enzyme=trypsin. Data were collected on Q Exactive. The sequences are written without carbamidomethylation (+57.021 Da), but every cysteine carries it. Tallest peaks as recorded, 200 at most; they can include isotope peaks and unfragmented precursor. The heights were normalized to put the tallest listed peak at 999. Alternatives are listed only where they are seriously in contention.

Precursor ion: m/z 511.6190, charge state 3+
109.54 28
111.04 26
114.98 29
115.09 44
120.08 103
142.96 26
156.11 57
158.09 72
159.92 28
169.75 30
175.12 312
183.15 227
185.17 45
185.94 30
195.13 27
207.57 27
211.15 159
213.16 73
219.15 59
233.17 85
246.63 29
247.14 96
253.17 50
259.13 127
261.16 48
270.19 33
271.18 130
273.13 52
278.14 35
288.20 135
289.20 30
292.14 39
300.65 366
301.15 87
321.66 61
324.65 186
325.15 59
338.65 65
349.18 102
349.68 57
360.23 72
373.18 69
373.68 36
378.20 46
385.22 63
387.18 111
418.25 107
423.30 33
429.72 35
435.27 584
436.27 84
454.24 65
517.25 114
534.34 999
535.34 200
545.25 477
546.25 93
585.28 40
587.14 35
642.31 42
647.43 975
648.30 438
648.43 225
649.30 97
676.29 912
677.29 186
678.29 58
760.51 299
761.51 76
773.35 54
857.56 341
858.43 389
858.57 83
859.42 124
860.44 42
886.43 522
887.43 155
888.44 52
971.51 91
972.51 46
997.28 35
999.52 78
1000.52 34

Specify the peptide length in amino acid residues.
The peptide is 12 residues long.

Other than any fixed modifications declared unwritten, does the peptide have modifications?
No modification to report.

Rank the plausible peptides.
LRDCMPLIVFIR
Estimated probability: 99%

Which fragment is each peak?
imm. F = 120.08; y1-NH3 = 158.09; y1 = 175.12; internal PL-CO = 183.15; internal IV-CO = 185.17; internal PL = 211.15; internal IV = 213.16; internal VF-CO = 219.15; internal FI-CO = 233.17; internal VF = 247.14; b2-NH3 = 253.17; internal FI = 261.16; b2 = 270.19; y2-NH3 = 271.18; b4++ = 273.13; y2 = 288.20; b5++ = 338.65; internal IVF = 360.23; b3 = 385.22; b6++ = 387.18; y3-NH3 = 418.25; internal PLIV = 423.30; y3 = 435.27; y3 M+1 = 436.27; a4 = 517.25; y4 = 534.34; y4 M+1 = 535.34; b4 = 545.25; b4 M+1 = 546.25; y5 = 647.43; a5 = 648.30; y5 M+1 = 648.43; a5 M+1 = 649.30; b5 = 676.29; b5 M+1 = 677.29; b5 M+2 = 678.29; y6 = 760.51; y6 M+1 = 761.51; b6 = 773.35; y7 = 857.56; a7 = 858.43; y7 M+1 = 858.57; b7 = 886.43; b7 M+1 = 887.43; b7 M+2 = 888.44; a8 = 971.51; a8 M+1 = 972.51; b8 = 999.52; b8 M+1 = 1000.52